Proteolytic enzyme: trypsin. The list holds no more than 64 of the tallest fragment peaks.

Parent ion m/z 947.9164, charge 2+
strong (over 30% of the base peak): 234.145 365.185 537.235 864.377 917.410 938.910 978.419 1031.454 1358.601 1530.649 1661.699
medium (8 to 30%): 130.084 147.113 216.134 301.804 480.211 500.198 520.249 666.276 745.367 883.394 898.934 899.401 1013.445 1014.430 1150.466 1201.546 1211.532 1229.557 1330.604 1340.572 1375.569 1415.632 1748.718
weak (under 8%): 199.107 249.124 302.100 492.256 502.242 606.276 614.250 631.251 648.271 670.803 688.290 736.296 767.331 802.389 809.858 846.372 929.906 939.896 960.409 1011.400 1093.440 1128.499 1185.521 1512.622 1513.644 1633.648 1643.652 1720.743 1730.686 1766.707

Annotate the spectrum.
130.08 y1-NH3, 147.11 y1, 199.11 PT internal, 216.13 y2-H2O, 234.15 y2, 249.12 a2, 302.10 EGD internal, 365.19 y3, 480.21 y4, 492.26 a4, 500.20 PTEGD internal, 502.24 b4-H2O, 520.25 b4, 537.24 y5, 606.28 b11-H2O++, 631.25 y12-NH3++, 648.27 y6-H2O, 666.28 y6, 670.80 b12-H2O++, 688.29 y13++, 745.37 b6, 767.33 y7, 802.39 b7, 809.86 y15++, 846.37 y8-H2O, 864.38 y8, 883.39 y16++, 899.40 b8-H2O, 917.41 b8, 938.91 parent-H2O++, 960.41 y9-H2O, 978.42 y9, 1013.45 b9-H2O, 1014.43 b9-NH3, 1031.45 b9, 1093.44 y10, 1128.50 b10, 1150.47 y11, 1211.53 b11-H2O, 1229.56 b11, 1330.60 a12, 1340.57 b12-H2O, 1358.60 b12, 1375.57 y13, 1415.63 b13, 1512.62 b14-H2O, 1530.65 b14, 1643.65 b15-H2O, 1661.70 b15, 1730.69 b16-H2O, 1748.72 b16

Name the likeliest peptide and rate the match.
EFSRPQGDNPTEGDMSK
Assignment confidence: confident, 99%
Also possible: nothing close